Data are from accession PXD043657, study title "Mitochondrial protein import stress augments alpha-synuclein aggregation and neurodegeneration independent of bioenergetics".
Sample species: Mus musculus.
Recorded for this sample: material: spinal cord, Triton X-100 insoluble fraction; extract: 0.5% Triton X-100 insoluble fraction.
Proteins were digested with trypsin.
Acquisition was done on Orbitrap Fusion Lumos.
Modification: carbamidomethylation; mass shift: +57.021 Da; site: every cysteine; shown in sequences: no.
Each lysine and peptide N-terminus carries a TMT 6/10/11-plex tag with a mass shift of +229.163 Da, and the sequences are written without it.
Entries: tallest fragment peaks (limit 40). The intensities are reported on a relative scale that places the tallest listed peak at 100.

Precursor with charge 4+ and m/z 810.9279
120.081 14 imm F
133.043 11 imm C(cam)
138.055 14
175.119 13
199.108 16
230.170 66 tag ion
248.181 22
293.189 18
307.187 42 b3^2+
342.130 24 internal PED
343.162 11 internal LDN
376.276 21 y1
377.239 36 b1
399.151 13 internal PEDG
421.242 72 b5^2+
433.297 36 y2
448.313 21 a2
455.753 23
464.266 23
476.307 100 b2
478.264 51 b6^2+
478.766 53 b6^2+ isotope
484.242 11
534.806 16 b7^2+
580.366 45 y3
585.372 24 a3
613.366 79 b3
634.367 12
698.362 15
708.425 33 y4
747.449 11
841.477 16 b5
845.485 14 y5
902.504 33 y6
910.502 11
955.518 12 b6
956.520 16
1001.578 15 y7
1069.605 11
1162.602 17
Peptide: FVHLDNLPEDGLQCVLCVGHQFGK
Certainty: 99%
Runners-up: none close
Modified residues: only the fixed ones | Chemical formula: C139[13C]8H228N36[15N]2O40S2 | Theoretical neutral mass: 3239.6626 Da | Backbone bonds with an ion: 13 of 23